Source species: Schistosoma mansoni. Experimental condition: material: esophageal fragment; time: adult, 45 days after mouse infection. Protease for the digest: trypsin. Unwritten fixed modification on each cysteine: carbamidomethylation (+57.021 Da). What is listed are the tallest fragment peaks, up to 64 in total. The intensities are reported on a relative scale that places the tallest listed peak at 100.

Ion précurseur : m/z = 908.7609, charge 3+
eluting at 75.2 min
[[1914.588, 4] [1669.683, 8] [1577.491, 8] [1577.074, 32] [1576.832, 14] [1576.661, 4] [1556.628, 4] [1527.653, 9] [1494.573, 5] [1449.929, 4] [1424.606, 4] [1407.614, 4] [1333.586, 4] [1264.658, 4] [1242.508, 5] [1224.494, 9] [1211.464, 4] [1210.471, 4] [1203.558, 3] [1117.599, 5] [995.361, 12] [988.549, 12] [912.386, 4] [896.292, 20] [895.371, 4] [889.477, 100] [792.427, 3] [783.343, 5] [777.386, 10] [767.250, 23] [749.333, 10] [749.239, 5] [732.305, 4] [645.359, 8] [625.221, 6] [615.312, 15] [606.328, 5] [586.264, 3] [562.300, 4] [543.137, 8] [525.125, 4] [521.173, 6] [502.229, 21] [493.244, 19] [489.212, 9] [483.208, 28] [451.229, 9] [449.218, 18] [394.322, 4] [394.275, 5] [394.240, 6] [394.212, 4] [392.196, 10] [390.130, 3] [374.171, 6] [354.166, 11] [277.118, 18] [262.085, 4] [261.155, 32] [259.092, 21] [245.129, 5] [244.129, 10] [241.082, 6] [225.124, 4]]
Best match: CTLNPYYNESFAFEVPFEQIQK
Est. probability: 0.99
Formula: C126H178N28O38S
Theoretical neutral mass: 2723.2578 Da
Precursor error: +1.1 ppm
Neutral mass: 2723.261 Da
Residues the ladder does not order: C1-T2, L3-N4, N8-S10, F11-A12, E18-K22
What each peak is: [(262.085, "b2+"), (374.171, "internal PFE"), (489.212, "b4+"), (502.229, "internal PFEQ"), (586.264, "b5+"), (615.312, "internal PFEQI"), (645.359, "y5+"), (732.305, "b6-NH3+"), (749.333, "b6+"), (792.427, "y6+"), (889.477, "y7+"), (895.371, "b7-NH3+"), (912.386, "b7+"), (988.549, "y8+"), (1117.599, "y9+"), (1224.494, "b10-H2O+"), (1242.508, "b10+"), (1264.658, "y10+")]